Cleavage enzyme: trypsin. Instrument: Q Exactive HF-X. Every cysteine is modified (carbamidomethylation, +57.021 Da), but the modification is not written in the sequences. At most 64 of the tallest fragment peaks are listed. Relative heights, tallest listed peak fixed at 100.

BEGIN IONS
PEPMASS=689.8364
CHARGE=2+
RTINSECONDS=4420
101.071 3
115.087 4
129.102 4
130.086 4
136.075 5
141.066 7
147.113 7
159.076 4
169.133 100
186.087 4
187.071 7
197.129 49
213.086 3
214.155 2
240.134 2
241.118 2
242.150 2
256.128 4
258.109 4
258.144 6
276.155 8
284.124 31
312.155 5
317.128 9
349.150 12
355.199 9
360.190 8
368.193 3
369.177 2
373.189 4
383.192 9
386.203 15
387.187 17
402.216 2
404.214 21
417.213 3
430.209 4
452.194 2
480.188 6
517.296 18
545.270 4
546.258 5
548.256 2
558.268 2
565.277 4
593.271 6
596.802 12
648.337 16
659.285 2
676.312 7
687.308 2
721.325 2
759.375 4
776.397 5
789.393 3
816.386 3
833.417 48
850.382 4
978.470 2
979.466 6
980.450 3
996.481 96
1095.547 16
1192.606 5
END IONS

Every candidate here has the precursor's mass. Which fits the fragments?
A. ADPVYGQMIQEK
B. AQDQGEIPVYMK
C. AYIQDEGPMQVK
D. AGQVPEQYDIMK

Choice A, ADPVYGQMIQEK.

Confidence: almost certain
Fragment annotation:
imm. Q: 101.071
y(1)-H2O: 129.102
y(1)-NH3: 130.086
imm. Y: 136.075
y(1): 147.113
a(2): 159.076
int(PV-CO): 169.133
int(GQ): 186.087
b(2): 187.071
int(PV): 197.129
int(DP): 213.086
int(IQ-CO): 214.155
int(IQ): 242.150
a(3): 256.128
int(QE): 258.109
y(2)-H2O: 258.144
y(2): 276.155
b(3): 284.124
int(DPV): 312.155
int(GQM): 317.128
int(YGQ): 349.150
a(4): 355.199
int(PVY): 360.190
int(QMI): 373.189
b(4): 383.192
y(3)-H2O: 386.203
y(3)-NH3: 387.187
y(3): 404.214
y(7) 2+: 417.213
int(GQMI): 430.209
int(YGQM): 480.188
y(4): 517.296
int(PVYGQ): 545.270
b(5): 546.258
y(10) 2+: 596.802
y(5): 648.337
int(PVYGQM): 676.312
y(6)-NH3: 759.375
y(6): 776.397
y(7)-NH3: 816.386
y(7): 833.417
y(8)-H2O: 978.470
y(8): 996.481
y(9): 1095.547
y(10): 1192.606